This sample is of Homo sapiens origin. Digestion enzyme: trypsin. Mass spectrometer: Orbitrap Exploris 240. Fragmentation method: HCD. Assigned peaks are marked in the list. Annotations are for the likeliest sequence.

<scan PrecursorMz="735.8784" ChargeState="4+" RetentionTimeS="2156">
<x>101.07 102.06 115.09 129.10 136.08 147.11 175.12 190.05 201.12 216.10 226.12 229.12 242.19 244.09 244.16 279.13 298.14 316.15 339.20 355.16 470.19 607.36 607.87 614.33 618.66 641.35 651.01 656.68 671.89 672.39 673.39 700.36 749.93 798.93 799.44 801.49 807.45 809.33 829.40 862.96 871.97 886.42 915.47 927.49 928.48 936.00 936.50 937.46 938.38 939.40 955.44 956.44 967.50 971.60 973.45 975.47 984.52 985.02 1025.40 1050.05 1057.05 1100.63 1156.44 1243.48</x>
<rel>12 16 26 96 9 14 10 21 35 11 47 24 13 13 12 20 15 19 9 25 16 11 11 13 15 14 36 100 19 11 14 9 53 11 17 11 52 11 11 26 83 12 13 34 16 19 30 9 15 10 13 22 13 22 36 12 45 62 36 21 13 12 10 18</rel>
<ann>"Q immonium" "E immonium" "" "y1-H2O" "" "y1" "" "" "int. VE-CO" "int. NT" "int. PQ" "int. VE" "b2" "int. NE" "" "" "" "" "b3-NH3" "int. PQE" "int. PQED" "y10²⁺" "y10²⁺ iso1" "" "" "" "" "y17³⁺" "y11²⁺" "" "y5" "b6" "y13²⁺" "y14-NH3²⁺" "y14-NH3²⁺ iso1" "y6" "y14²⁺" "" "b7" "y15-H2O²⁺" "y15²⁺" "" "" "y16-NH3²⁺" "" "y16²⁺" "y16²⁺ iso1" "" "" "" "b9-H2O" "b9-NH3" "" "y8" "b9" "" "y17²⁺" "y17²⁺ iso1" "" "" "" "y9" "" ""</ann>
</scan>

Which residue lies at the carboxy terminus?
Lysine, i.e. K.

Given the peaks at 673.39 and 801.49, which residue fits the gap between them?
Gap 128.10: lysine (K), residue mass 128.09.

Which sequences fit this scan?
* IKNENTEGSPQEDGVELEGLKQRLEK (confident)

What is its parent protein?
DNA topoisomerase 2-alpha (TOP2A, P11388), residues 1239 to 1264.

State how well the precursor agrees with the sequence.
The calculated m/z is 735.8782, so the error is +0.3 ppm.

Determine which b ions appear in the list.
b2, b6, b7 and b9.

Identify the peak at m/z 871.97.
It is y15²⁺ at m/z 871.97: the last 15 residues (EDGVELEGLKQRLEK), charge 2+.